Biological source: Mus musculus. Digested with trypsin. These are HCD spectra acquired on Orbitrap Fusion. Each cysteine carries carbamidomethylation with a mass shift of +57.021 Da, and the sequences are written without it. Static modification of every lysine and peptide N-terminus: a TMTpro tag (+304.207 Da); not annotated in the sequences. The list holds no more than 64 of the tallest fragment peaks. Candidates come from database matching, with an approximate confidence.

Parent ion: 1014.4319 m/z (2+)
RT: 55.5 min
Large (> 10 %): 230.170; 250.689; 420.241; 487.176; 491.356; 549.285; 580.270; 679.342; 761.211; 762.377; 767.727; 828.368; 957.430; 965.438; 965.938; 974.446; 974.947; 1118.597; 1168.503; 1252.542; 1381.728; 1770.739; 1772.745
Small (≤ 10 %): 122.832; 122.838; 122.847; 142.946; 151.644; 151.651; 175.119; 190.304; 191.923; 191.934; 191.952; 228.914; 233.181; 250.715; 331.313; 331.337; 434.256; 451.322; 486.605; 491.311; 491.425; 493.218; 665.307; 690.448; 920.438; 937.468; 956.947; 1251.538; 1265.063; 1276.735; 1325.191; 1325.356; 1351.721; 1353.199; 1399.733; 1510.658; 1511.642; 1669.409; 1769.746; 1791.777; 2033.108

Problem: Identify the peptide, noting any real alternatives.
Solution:
- DCVT[Phospho]PNEYTAACSR - 0.99

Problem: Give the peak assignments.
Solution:
175.119,y1
420.241,b1
493.218,y4
580.270,b2
665.307,y6
679.342,b3
762.377,b4-H3PO4
828.368,y7
965.438,precursor-H3PO4^2+
965.938,precursor-H3PO4^2+ iso1
1168.503,y10
1251.538,y11-H3PO4
1252.542,y11-H3PO4 iso1

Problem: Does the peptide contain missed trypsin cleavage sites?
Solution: None.